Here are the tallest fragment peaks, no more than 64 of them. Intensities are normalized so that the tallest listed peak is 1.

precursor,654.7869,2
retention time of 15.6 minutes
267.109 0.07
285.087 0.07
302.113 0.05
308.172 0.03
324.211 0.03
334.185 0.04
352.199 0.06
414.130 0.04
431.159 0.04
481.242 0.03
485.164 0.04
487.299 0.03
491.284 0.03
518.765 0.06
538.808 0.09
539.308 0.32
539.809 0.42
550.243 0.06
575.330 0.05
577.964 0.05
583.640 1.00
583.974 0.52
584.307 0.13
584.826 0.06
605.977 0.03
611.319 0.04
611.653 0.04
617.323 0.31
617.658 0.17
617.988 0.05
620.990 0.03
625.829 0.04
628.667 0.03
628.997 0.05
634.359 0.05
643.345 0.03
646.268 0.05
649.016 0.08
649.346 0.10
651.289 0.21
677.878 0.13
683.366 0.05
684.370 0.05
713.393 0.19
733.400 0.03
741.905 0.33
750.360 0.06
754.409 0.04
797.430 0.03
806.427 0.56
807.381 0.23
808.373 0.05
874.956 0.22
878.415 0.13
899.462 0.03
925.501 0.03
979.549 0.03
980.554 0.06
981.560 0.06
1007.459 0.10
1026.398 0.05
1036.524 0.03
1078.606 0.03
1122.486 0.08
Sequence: WDEAGVTAC[Carbamidomethyl]SGR (0.90)
PTMs: carbamidomethylation on C9
Theoretical neutral mass: 1307.5564 Da
Cleavages seen: 7 of 11
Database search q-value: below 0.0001
Protein's organism: Myxococcus xanthus
Residues whose order the peaks leave open: A8-R12
Matched peaks:
267.109 0.07 "?"
285.087 0.07 "?"
302.113 0.05 "b2"
308.172 0.03 "?"
324.211 0.03 "?"
334.185 0.04 "?"
352.199 0.06 "?"
414.130 0.04 "?"
431.159 0.04 "b3"
481.242 0.03 "?"
485.164 0.04 "?"
487.299 0.03 "?"
491.284 0.03 "?"
518.765 0.06 "?"
538.808 0.09 "?"
539.308 0.32 "?"
539.809 0.42 "?"
550.243 0.06 "y5"
575.330 0.05 "?"
577.964 0.05 "?"
583.640 1.00 "?"
583.974 0.52 "?"
584.307 0.13 "?"
584.826 0.06 "?"
605.977 0.03 "?"
611.319 0.04 "?"
611.653 0.04 "?"
617.323 0.31 "?"
617.658 0.17 "?"
617.988 0.05 "?"
620.990 0.03 "?"
625.829 0.04 "?"
628.667 0.03 "?"
628.997 0.05 "?"
634.359 0.05 "?"
643.345 0.03 "?"
646.268 0.05 "prec-NH3++"
649.016 0.08 "?"
649.346 0.10 "?"
651.289 0.21 "y6"
677.878 0.13 "?"
683.366 0.05 "?"
684.370 0.05 "?"
713.393 0.19 "?"
733.400 0.03 "?"
741.905 0.33 "?"
750.360 0.06 "y7"
754.409 0.04 "?"
797.430 0.03 "?"
806.427 0.56 "?"
807.381 0.23 "y8"
808.373 0.05 "?"
874.956 0.22 "?"
878.415 0.13 "y9"
899.462 0.03 "?"
925.501 0.03 "?"
979.549 0.03 "?"
980.554 0.06 "?"
981.560 0.06 "?"
1007.459 0.10 "y10"
1026.398 0.05 "?"
1036.524 0.03 "?"
1078.606 0.03 "?"
1122.486 0.08 "y11"
Likely interfering peptide: LTHEQSVAIRDPEVVNR, 3+, precursor 655.02. Ions: 352.199 b3; 481.242 b4; 487.299 y4; 713.393 y6

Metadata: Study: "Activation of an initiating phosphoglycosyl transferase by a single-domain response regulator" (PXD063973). Sampled organism(s): Myxococcus xanthus DK 1622. Sample details: strain: DK1622 background; material: cells. Protein digestion was performed with trypsin. Spectra from Orbitrap Exploris 480, fragmentation method HCD.